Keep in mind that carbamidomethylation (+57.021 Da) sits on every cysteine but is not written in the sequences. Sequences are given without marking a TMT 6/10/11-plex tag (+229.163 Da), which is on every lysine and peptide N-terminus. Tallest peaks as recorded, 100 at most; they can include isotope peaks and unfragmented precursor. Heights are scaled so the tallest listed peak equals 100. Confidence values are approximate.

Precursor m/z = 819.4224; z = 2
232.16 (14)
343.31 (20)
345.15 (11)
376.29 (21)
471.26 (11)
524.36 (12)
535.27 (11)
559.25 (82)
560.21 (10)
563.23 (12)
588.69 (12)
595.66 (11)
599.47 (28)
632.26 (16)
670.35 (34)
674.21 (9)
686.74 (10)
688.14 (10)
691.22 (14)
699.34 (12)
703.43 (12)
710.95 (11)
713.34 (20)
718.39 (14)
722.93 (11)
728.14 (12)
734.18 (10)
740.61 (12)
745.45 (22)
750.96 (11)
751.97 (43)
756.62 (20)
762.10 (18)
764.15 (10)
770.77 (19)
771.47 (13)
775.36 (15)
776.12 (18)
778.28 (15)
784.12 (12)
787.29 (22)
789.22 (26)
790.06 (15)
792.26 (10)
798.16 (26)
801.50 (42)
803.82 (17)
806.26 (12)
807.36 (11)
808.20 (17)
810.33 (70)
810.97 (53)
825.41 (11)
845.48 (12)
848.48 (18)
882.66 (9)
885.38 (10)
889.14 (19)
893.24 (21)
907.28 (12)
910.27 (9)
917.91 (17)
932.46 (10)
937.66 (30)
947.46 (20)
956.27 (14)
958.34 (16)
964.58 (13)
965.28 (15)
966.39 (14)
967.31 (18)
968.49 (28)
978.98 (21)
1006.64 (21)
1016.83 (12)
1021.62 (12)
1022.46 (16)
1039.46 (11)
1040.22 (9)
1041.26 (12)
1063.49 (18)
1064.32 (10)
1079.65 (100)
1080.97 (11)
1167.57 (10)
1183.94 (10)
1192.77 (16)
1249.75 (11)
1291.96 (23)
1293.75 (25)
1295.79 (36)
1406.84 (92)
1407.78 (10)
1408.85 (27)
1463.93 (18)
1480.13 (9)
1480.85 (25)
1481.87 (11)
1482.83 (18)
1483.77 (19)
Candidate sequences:
* DSMQAMLGWITR (0.99)
PTMs: only the fixed ones; Elemental formula: C68[13C]4H117N18[15N]O20S2; Precursor mass error: +2.1 ppm; Explained intensity: 16%; Bond coverage: 8 of 11; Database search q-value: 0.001; Protein: Armadillo-type fold (PAPYR_6159, A0ABQ8UIE4); Taxon: Paratrimastix pyriformis; Observed mass: 1636.830 Da; Residues the ladder does not order: S2-M3, A5-M6, I10-T11
Explained peaks:
345.15 b1
535.27 a3
563.23 b3
632.26 y5
674.21 b4-NH3
691.22 b4
745.45 y6 or b5-NH3
810.33 parent-H2O++
893.24 b6
947.46 y8
1006.64 b7
1063.49 b8
1064.32 b8 M+1
1249.75 b9
1293.75 y11
1463.93 b11

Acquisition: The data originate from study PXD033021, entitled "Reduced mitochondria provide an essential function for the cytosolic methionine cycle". The sample was prepared from Paratrimastix pyriformis. Conditions of this sample: material: cells; tmt channels: differential centrifugation subcellular fractions (LOPIT). Protease: trypsin. Spectra were acquired by CID fragmentation; the instrument was Orbitrap Fusion. The fragment scans are low resolution (about ±0.5 m/z).